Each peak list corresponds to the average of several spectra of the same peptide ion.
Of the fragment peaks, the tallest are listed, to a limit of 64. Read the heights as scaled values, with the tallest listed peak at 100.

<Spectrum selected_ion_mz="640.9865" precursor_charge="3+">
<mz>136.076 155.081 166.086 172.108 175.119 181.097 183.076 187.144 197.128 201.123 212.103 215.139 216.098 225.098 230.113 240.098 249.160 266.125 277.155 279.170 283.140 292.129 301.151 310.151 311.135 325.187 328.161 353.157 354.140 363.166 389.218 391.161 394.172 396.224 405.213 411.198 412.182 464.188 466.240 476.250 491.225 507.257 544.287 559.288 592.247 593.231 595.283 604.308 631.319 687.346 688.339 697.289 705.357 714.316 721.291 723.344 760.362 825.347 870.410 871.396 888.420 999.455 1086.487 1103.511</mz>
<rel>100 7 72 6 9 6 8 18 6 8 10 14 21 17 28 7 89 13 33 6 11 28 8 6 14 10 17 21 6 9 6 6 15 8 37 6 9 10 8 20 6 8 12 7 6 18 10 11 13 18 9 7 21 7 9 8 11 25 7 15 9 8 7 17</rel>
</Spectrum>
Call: LYQAQTLSQQESHQLF, probability 0.99
Calculated mass: 1919.9377 Da; Matched intensity: 77%; Cleavages seen: 12 of 15; Protein match: Bifunctional protein TrpGD (trpGD, P00904); Protein positions: 207-222; Taxon: Escherichia coli
What each peak is: 166.09: y1; 279.17: y2; 544.29: y4; 631.32: y5; 760.36: y6; 888.42: y7; 1103.51: y9; 277.16: b2; 405.21: b3; 476.25: b4; 604.31: b5; 705.36: b6; 389.22: y3-H2O; 870.41: y7-H2O; 871.40: y7-NH3; 999.46: y8-NH3; 1086.49: y9-NH3; 687.35: b6-H2O; 249.16: a2; 187.14: int(TL-CO); 197.13: int(TL-H2O); 201.12: int(LS); 212.10: int(QT-H2O); 215.14: int(TL); 216.10: int(SQ); 225.10: int(SH); 230.11: int(QT); 266.13: int(HQ); 283.14: int(AQT-H2O); 292.13: int(YQ); 301.15: int(AQT); 328.16: int(QAQ); 353.16: int(SHQ); 354.14: int(ESH); 363.17: int(YQA); 466.24: int(SHQL); 491.23: int(YQAQ); 136.08: Imm-Y; 688.34: b6-H2O M+1

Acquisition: Biological source: Escherichia coli. Acquired with HCD fragmentation.